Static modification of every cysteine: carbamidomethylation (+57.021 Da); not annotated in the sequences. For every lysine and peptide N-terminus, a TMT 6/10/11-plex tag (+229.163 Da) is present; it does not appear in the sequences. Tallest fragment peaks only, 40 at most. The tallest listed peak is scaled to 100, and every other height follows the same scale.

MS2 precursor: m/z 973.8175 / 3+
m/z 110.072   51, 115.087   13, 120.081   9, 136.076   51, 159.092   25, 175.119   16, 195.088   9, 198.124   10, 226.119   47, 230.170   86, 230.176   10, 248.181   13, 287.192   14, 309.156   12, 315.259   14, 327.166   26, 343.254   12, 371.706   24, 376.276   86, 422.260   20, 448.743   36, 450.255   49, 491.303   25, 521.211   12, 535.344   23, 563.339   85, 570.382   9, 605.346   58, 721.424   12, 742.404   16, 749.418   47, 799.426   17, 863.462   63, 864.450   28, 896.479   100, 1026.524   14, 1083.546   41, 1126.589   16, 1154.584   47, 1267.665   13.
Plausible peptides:
- GYIWNYGAIPQTWEDPGHNDK: very high
Calculated monoisotopic mass: 2918.4393 Da | Bonds covered: 15 of 20 | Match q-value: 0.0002 | From protein: Inorganic pyrophosphatase (PPA1, Q15181) | Protein positions: 89-109 | Taxon: Homo sapiens
Peak identities:
376.276 → y1
491.303 → y2
605.346 → y3
742.404 → y4
371.706 → y4^2
799.426 → y5
896.479 → y6
448.743 → y6^2
287.192 → b1
450.255 → b2
563.339 → b3
749.418 → b4
863.462 → b5
1026.524 → b6
1083.546 → b7
1154.584 → b8
1267.665 → b9
422.260 → a2
535.344 → a3
721.424 → a4
1126.589 → a8
195.088 → internal GH
198.124 → internal PQ-28
226.119 → internal PQ
309.156 → internal PQT-18
327.166 → internal PQT
521.211 → internal WNYG
110.072 → imm(H)
136.076 → imm(Y)
159.092 → imm(W)
230.170 → tag ion

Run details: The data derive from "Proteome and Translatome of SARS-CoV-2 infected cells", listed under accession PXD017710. Sample origin: Homo sapiens. The sample: run type: fraction series; material: cells; fraction: 4. The sample was digested using trypsin. Recorded with HCD fragmentation (instrument: Q Exactive HF).